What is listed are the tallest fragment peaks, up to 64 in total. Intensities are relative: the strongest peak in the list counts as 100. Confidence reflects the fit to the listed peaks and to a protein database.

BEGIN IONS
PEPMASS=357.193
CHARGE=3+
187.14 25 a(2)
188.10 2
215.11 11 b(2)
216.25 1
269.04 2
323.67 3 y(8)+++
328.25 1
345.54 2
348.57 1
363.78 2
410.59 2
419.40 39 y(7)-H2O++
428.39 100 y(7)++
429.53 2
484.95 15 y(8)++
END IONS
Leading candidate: TLEANTH[+57.0215]VK
Certainty: moderate

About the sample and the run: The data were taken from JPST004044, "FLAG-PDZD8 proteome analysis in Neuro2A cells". The sample under study is from Mus musculus. FLAG immunopurification from whole cell extracts, SDS-PAGE with silver staining, shotgun LC-MS/MS on an LTQ Orbitrap. Sample details: strain: Neuro2A; material: cells; extract: FLAG immunoprecipitate. The digest was prepared with trypsin. The mass spectrometer used for acquisition was LTQ Orbitrap. Low-resolution MS/MS; allow 0.5 m/z on fragment masses.